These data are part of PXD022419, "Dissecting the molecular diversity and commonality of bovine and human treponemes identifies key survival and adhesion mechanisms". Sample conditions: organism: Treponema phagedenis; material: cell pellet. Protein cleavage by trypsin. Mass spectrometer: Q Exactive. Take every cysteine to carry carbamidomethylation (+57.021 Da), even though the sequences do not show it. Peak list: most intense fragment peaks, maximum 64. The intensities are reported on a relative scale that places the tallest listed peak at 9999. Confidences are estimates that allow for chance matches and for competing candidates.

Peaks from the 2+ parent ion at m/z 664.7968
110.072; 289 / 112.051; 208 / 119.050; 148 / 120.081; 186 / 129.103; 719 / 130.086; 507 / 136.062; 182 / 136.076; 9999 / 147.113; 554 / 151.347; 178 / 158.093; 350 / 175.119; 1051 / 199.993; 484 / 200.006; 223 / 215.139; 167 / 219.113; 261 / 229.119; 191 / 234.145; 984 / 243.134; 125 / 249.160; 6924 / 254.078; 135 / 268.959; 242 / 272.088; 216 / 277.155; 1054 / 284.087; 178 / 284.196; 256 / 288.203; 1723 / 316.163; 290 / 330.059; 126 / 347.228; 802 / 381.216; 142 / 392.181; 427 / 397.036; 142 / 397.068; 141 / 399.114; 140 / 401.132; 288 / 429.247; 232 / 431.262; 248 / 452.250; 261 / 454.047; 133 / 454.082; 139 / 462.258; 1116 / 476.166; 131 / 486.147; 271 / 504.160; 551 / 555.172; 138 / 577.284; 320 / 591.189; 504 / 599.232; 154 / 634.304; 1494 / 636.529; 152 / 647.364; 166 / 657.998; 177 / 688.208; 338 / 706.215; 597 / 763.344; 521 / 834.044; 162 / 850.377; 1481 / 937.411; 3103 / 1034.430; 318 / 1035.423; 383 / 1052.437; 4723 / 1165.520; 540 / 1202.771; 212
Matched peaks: 147.113 -> y1, 234.145 -> y2, 347.228 -> y3, 462.258 -> y4, 577.284 -> y5, 634.304 -> y6, 763.344 -> y7, 850.377 -> y8, 937.411 -> y9, 1052.437 -> y10, 1165.520 -> y11, 277.155 -> b2, 392.181 -> b3, 129.103 -> y1-H2O, 130.086 -> y1-NH3, 1034.430 -> y10-H2O, 249.160 -> a2, 229.119 -> internal-LD, 136.076 -> Y immonium
Proposed peptide: YLDSSEGDDISK - 0.99
Mods: none; Molecular formula: C55H85N13O25; Theoretical neutral mass: 1327.5780 Da; Precursor error: +0.8 ppm; Source protein: DNA-directed RNA polymerase subunit beta (rpoB, A0A0B7GX19); Location: 315-326; Measured neutral mass: 1327.579 Da; Stretches of unproven order: none